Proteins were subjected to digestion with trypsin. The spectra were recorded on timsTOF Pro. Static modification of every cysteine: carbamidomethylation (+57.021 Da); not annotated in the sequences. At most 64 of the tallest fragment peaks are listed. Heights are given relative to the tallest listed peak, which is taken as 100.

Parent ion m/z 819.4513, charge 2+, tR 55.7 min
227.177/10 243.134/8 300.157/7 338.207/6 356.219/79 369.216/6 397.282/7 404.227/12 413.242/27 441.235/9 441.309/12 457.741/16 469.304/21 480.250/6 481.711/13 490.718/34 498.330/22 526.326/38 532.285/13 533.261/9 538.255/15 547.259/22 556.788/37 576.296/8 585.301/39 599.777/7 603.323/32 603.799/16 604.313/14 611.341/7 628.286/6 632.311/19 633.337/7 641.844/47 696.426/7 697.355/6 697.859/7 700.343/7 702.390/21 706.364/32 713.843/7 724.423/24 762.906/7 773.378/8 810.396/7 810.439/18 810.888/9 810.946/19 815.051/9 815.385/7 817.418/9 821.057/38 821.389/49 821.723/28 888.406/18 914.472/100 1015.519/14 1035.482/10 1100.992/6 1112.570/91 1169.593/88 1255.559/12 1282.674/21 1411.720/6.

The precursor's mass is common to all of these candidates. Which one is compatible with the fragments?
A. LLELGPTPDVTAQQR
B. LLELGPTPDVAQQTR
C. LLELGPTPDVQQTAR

Candidate B.

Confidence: confident
Matched peaks: y8 at 914.472, y10 at 1112.570, y11 at 1169.593, b3 at 356.219, y12²⁺ at 641.844, y11²⁺ at 585.301, b5 at 526.326, y10²⁺ at 556.788, y5 at 603.323, y13²⁺ at 706.364, LELG internal at 413.242, b7 at 724.423, a5 at 498.330, y12 at 1282.674, b4 at 469.304, y6 at 702.390, prec-H2O²⁺ 13C at 810.946, prec-H2O²⁺ at 810.439, y8²⁺ at 457.741, y9 at 1015.519, y4 at 532.285, a4 at 441.309, y3 at 404.227, b2 at 227.177, y7 at 817.418, LE internal at 243.134, y11-H2O²⁺ at 576.296, a7 at 696.426, y14²⁺ at 762.906, y13-H2O²⁺ 13C at 697.859, ELG internal at 300.157, y13 at 1411.720, y13-H2O²⁺ at 697.355, b3-H2O at 338.207, LGPT internal at 369.216